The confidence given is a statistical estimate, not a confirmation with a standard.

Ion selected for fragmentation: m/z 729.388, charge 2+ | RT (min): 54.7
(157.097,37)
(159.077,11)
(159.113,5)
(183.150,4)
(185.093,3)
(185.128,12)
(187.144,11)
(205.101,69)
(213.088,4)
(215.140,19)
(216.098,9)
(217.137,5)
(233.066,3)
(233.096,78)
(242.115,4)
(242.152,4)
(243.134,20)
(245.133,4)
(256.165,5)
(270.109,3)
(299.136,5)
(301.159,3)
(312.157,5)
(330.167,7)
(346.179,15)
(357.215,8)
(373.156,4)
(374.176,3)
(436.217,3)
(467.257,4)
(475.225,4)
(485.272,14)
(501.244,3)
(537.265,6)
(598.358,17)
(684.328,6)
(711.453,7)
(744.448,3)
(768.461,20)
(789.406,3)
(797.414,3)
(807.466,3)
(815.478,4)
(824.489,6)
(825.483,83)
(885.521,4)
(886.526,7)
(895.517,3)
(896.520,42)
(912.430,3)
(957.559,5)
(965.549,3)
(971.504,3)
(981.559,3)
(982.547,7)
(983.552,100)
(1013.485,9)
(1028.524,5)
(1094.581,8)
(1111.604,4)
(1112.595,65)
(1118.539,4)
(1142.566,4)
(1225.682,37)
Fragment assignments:
185.128 → y1 +R(+10)
256.165 → y2 +A
357.215 → y3 +T
485.272 → y4 +Q
598.358 → y5 +I
768.461 → y7 +GL
825.483 → y8 +G
896.520 → y9 +A
983.552 → y10 +S
1112.595 → y11 +E
1225.682 → y12 +L
233.096 → b2 +TM
346.179 → b3 +L
475.225 → b4 +E
467.257 → y4-H2O
807.466 → y8-H2O
965.549 → y10-H2O
1094.581 → y11-H2O
205.101 → a2
159.077 → internal-SA
215.140 → internal-LE-CO
216.098 → internal-SAG
217.137 → internal-ML-CO
242.152 → internal-IQ
243.134 → internal-LE
245.133 → internal-ML
312.157 → internal-LES-H2O
330.167 → internal-LES
374.176 → internal-MLE
Rank 1: TMLESAGGLIQTAR(+10) (99%)
Modified residues: a heavy SILAC label on R14
Monoisotopic mass: 1456.7583 Da
Share of listed intensity explained: 78%
Bond coverage: 11 of 13
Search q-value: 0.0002
Protein: Talin-1 (TLN1, Q9Y490)
Location: 1605-1618
Neutral mass: 1456.761 Da
Order not fixed by the main ion series: T1-M2, G8-L9

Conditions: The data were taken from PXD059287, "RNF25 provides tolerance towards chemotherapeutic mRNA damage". The biological material was derived from Homo sapiens. The study asks how cells tolerate RNA damage caused by the chemotherapeutic nucleoside analogue azacytidine, and identifies RNF25 as a resistance factor and GCN1/GCN2 as mediators of the integrated stress response. Triple-SILAC-labelled HAP1 cells of different genotypes (control AAVS, RNF25, GCN1 or GCN2 knockout) were treated with cytidine or azacytidine for 4 hours. Labels were pooled, and ubiquitylome (diGly) and phosphoproteome enrichments were analysed. Conditions of this sample: strain: HAP1; material: cells; dose: 5 µM; time: 4 hours; extract: diGly (ubiquitin remnant) peptide enrichment. Enzyme used for proteolysis: trypsin. Which instrument and fragmentation? Q Exactive Plus and HCD.